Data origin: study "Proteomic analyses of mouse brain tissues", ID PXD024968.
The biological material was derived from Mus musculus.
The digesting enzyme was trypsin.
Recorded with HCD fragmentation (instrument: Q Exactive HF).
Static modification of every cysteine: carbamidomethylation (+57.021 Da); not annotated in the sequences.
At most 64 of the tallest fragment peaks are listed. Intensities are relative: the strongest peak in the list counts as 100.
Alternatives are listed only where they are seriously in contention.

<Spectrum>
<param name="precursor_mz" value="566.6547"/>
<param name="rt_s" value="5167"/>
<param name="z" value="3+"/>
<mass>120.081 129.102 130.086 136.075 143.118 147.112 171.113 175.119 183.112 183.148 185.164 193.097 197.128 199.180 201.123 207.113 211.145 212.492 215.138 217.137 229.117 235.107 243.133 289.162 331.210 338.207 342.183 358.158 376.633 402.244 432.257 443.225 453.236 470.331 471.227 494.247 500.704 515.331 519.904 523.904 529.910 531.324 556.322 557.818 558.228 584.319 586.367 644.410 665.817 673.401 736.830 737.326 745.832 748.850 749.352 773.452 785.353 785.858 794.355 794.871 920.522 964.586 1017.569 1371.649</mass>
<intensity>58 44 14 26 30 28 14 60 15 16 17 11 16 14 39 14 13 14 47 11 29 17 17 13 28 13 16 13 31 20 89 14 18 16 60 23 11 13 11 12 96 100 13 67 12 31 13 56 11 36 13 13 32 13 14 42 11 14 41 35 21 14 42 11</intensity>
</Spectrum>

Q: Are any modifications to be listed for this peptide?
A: None to report.

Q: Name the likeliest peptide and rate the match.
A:
1. ELIDLPPFEIVTGVR (0.99)

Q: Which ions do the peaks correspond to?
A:
mz,ion
175.119,y1
331.210,y3
432.257,y4
531.324,y5
644.410,y6
773.452,y7
920.522,y8
1017.569,y9
557.818,y10 2+
243.133,b2
338.207,b3-H2O
453.236,b4-H2O
215.138,a2
183.112,internal VT-H2O
183.148,internal LP-CO
201.123,internal VT
211.145,internal LP
229.117,internal ID
342.183,internal PPF
471.227,internal PPFE
120.081,imm F

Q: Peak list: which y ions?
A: y1, y3, y4, y5, y6, y7, y8, y9 and y10.